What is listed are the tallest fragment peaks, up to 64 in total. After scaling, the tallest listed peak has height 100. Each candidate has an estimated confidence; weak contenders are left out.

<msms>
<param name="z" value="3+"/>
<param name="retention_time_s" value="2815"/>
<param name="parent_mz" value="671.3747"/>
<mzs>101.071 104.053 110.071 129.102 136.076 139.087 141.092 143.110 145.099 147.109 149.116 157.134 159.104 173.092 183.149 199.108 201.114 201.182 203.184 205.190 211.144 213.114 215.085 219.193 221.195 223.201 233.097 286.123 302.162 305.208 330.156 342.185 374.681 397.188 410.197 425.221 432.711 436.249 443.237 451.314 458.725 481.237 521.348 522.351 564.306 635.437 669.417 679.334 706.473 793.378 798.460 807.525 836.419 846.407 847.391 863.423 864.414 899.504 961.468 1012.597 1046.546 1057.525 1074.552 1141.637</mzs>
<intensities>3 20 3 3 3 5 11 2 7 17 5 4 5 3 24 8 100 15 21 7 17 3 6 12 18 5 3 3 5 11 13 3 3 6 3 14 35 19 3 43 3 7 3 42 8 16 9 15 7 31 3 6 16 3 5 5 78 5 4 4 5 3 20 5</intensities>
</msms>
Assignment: [+304.2054]-MQDNAPLMTALAK[+304.2054]
Confidence: 99%
PTMs: an iTRAQ 8-plex tag on the N-terminus and an iTRAQ 8-plex tag on K13; Elemental formula: C73[13C]14H150N22[15N]2O25S2; Theoretical neutral mass: 2011.1056 Da; Cleavages seen: 12 of 12; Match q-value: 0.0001; Residues the ladder does not order: none
Ions assigned: y1 (451.314); y2 (522.351); y3 (635.437); y4 (706.473); y5 (807.525); b1 (436.249); b2 (564.306); b3 (679.334); b4 (793.378); b5 (864.414); b6 (961.468); b7 (1074.552); b5-H2O (846.407); b5-NH3 (847.391); b7-NH3 (1057.525); a5 (836.419); internal-TA (173.092); internal-PL-CO (183.149); internal-PL (211.144); internal-PLM (342.185); Imm-Q (101.071); Imm-M (104.053)

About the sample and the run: The origin of the sample is Capra hircus. Protein digestion was performed with trypsin. Note that the instrument was Q Exactive HF.